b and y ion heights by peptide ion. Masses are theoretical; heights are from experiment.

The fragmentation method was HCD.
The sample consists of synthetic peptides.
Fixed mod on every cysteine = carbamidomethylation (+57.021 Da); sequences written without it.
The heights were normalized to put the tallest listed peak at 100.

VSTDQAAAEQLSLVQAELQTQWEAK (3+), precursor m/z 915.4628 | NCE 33
147.113	39	y1
187.108	16	b2
218.150	68	y2
288.155	5	b3
347.193	37	y3
403.182	9	b4
445.722	7	y7^2
531.241	16	b5
533.272	90	y4
602.278	27	b6
661.330	44	y5
673.315	39	b7
744.352	38	b8
762.378	98	y6
873.395	61	b9
890.437	70	y7
1001.453	50	b10
1003.521	71	y8
1114.537	42	b11
1132.563	69	y9
1201.570	12	b12
1203.600	100	y10
1314.654	62	b13
1331.659	62	y11
1413.722	11	b14
1430.727	27	y12
1543.812	6	y13
1630.844	11	y14

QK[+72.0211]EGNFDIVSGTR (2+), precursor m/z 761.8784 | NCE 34
175.119	24	y1
276.167	3	y2
329.182	19	b2
333.188	13	y3
420.220	42	y4
458.225	3	b3
519.289	41	y5
632.373	52	y6
747.400	42	y7
894.468	36	y8
1008.511	22	y9
1065.532	78	y10
1194.575	100	y11
1394.691	5	y12

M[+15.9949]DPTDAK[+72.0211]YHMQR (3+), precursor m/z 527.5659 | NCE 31
152.092	1	y2^2
175.119	23	y1
263.070	63	b2
286.142	10	y4^2
303.178	16	y2
360.122	4	b3
367.674	6	y5^2
424.179	1	b7^2
434.218	30	y3
461.170	1	b4
467.732	8	y6^2
503.250	28	y7^2
560.764	30	y8^2
571.277	41	y4
574.240	1	b9^2
576.197	1	b5
611.288	47	y9^2
647.234	2	b6
659.814	100	y10^2
717.328	6	y11^2
734.340	44	y5
847.350	1	b7
934.456	13	y6
1005.493	12	y7
1010.414	1	b8
1120.520	15	y8
1221.568	7	y9
1318.621	1	y10

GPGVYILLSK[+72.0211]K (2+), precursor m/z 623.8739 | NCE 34
147.113	8	y1
155.081	40	b2
212.103	58	b3
311.171	24	b4
347.229	29	y2
434.261	56	y3
474.235	10	b5
547.345	41	y4
587.319	6	b6
595.363	4	y10^2
660.429	50	y5
773.513	40	y6
936.576	100	y7
1035.645	6	y8
1092.666	25	y9

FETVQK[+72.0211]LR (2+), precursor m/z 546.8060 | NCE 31
175.119	69	y1
277.118	91	b2
288.203	17	y2
308.692	5	y4^2
378.166	15	b3
477.234	16	b4
488.319	23	y3
605.293	2	b5
616.378	79	y4
715.446	31	y5
805.409	1	b6
816.494	100	y6
918.493	1	b7
945.536	19	y7

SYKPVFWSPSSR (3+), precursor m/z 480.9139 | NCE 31
175.119	16	y1
223.622	39	y4^2
238.629	1	b4^2
251.103	5	b2
262.151	6	y2
267.138	6	y5^2
349.183	19	y3
361.697	1	b6^2
379.198	1	b3
446.236	100	y4
454.737	2	b7^2
498.253	3	b8^2
531.772	1	y9^2
533.268	54	y5
575.319	13	b5
590.295	1	b10^2
595.819	2	y10^2
719.347	17	y6
722.387	24	b6
908.466	4	b7
995.499	4	b8
1062.537	1	y9

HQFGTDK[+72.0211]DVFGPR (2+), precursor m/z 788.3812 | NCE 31
175.119	17	y1
266.125	100	b2
272.172	13	y2
329.193	15	y3
413.193	20	b3
443.706	4	b7^2
445.740	1	y7^2
470.215	9	b4
476.262	13	y4
501.220	3	b8^2
550.754	2	b9^2
553.777	1	y9^2
571.262	3	b5
575.330	33	y5
582.288	1	y10^2
655.822	2	y11^2
686.289	7	b6
690.357	9	y6
719.852	4	y12^2
890.473	21	y7
1001.432	13	b8
1005.500	8	y8
1100.501	6	b9
1106.548	1	y9
1163.569	34	y10
1310.638	94	y11
1438.696	9	y12

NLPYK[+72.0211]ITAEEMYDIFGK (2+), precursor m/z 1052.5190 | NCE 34
147.113	100	y1
204.134	25	y2
228.134	16	b2
325.187	16	b3
351.203	34	y3
464.287	14	y4
579.314	8	y5
616.314	17	b10^2
742.377	10	y6
801.451	6	b6
873.417	8	y7
1002.460	6	y8
1303.588	9	y11

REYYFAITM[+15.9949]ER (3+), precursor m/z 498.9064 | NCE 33
175.119	17	y1
276.626	4	y4^2
286.151	6	b2
304.162	8	y2
333.168	2	y5^2
449.214	32	b3
451.197	14	y3
552.245	81	y4
612.278	100	b4
665.329	39	y5
736.366	24	y6
759.346	67	b5
830.383	66	b6
883.434	5	y7
943.467	3	b7

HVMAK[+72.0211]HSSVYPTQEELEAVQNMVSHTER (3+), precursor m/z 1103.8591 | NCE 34
175.119	27	y1
237.135	46	b2
304.162	7	y2
368.175	10	b3
388.697	5	b6^2
405.209	18	y3
432.213	7	b7^2
439.212	14	b4
475.729	15	b8^2
525.263	13	b9^2
542.268	19	y4
551.259	5	y9^2
606.795	12	b10^2
629.300	62	y5
636.312	5	y11^2
639.328	30	b5
700.833	5	y12^2
705.845	5	b12^2
728.369	31	y6
769.875	7	b13^2
776.387	19	b6
834.396	16	b14^2
859.409	23	y7
863.419	14	b7
898.917	28	b15^2
950.447	7	y16^2
950.451	7	b8
955.459	6	b16^2
973.452	43	y8
1019.981	11	b17^2
1049.497	46	y18^2
1049.520	46	b9
1055.499	7	b18^2
1101.511	75	y9
1200.579	55	y10
1212.583	100	b10
1271.616	65	y11
1400.659	52	y12
1513.743	25	y13
1538.742	6	b13
1642.785	10	y14
1771.828	12	y15

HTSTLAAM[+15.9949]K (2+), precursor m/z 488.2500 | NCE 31
147.113	54	y1
239.114	100	b2
294.148	43	y2
306.161	2	b6^2
326.146	12	b3
341.680	5	b7^2
365.185	33	y3
369.197	1	y7^2
427.194	4	b4
436.222	32	y4
540.278	17	b5
549.307	13	y5
611.315	23	b6
650.354	10	y6
682.352	34	b7
737.386	100	y7
829.387	20	b8
838.434	72	y8

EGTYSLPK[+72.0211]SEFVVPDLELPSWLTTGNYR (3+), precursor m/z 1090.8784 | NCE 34
175.119	18	y1
288.119	4	b3
452.225	6	y3
610.294	9	y5
711.342	21	y6
824.426	15	y7
1010.505	10	y8
1097.537	11	y9
1194.590	100	y10
1307.674	15	y11
1436.717	6	y12
1549.801	5	y13
1761.881	16	y15

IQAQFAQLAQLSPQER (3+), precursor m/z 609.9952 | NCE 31
175.119	87	y1
242.150	30	b2
265.140	18	y4^2
304.162	12	y2
313.187	30	b3
432.220	7	y3
441.246	9	b4
464.746	1	y8^2
529.273	83	y4
588.314	29	b5
616.305	100	y5
659.351	24	b6
729.389	60	y6
787.410	50	b7
857.448	65	y7
857.947	3	y15^2
900.494	4	b8
928.485	47	y8
971.531	5	b9
1041.569	9	y9
1099.589	1	b10
1169.627	4	y10
1240.664	4	y11
1387.733	3	y12

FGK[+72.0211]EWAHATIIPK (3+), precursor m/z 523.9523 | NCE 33
147.113	31	y1
205.097	9	b2
244.166	100	y2
357.250	5	y3
390.242	6	y7^2
405.213	12	b3
464.719	4	b7^2
500.238	3	b8^2
518.801	4	y9^2
534.256	2	b4
550.762	8	b9^2
571.381	2	y5
583.322	5	y10^2
642.419	10	y6
711.891	16	y12^2
779.477	9	y7
791.372	7	b6
850.515	5	y8
928.431	2	b7
999.468	3	b8
1036.594	4	y9
1100.516	9	b9
1213.600	7	b10